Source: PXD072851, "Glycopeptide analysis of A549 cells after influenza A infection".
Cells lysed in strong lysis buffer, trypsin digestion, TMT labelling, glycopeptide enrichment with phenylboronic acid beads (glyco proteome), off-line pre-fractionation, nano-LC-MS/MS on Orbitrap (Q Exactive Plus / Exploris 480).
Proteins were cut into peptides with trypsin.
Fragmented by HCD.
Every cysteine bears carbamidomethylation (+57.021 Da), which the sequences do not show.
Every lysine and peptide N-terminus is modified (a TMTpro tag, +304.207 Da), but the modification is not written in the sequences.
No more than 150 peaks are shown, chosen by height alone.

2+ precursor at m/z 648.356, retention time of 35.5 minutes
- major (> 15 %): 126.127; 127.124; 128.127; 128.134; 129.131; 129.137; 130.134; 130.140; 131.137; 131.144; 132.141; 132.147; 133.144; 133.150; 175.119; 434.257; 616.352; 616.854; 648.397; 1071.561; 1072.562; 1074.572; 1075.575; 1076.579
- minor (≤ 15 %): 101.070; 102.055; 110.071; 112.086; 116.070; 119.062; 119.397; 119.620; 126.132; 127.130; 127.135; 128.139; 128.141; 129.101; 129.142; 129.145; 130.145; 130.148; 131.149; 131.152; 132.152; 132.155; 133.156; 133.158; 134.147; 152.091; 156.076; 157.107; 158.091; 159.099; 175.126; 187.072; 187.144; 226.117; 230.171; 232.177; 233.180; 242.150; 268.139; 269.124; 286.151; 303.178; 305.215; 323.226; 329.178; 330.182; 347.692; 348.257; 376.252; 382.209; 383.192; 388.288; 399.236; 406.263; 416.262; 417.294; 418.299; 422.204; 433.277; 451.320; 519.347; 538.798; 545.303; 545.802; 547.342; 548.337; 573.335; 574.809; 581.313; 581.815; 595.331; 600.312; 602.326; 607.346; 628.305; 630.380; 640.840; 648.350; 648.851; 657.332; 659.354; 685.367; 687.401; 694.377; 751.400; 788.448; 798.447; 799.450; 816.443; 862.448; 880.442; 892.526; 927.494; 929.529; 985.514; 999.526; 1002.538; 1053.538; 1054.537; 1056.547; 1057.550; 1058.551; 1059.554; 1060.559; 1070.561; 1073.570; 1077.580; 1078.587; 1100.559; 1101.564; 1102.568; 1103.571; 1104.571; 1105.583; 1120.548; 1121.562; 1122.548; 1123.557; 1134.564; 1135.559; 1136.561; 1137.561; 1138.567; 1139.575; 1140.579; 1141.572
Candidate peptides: {"ELM(ox)GELQR": "90%"}
Molecular formula: C48[13C]7H95N13[15N]2O18S; Calculated mass: 1294.6876 Da; Explained intensity: 69%; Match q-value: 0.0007; Protein: E3 ubiquitin-protein ligase TRIM32 (TRIM32, Q13049); Species: Homo sapiens
Explained peaks:
Imm-Q	101.070
Imm-E	102.055
Imm-R-NH3	112.086
reporter	126.127
reporter	126.132
reporter	127.124
reporter	127.130
reporter	127.135
reporter	128.127
reporter	128.134
reporter	128.139
reporter	128.141
reporter	129.131
reporter	129.137
reporter	129.142
reporter	129.145
reporter	130.134
reporter	130.140
reporter	130.145
reporter	130.148
reporter	131.137
reporter	131.144
reporter	131.149
reporter	131.152
reporter	132.141
reporter	132.147
reporter	132.152
reporter	132.155
reporter	133.144
reporter	133.150
reporter	133.156
reporter	134.147
y1-H2O	157.107
y1-NH3	158.091
y1	175.119
y2-NH3	286.151
y2	303.178
cleaved tag	305.215
y3-NH3	399.236
a1	406.263
y3	416.262
b1	434.257
a2	519.347
y4	545.303
b2	547.342
y5	602.326
precursor-CH4SO^2+	616.352
precursor-CH4SO^2+ isotope	616.854
b3-CH4SO	630.380
precursor^2+	648.350
precursor^2+ isotope	648.851
y6-CH4SO	685.367
b4-CH4SO	687.401
b3	694.377
b4	751.400
y7-CH4SO	798.447
y7-CH4SO isotope	799.450
b5-CH4SO	816.443
y7	862.448
b5	880.442
b6-CH4SO	929.529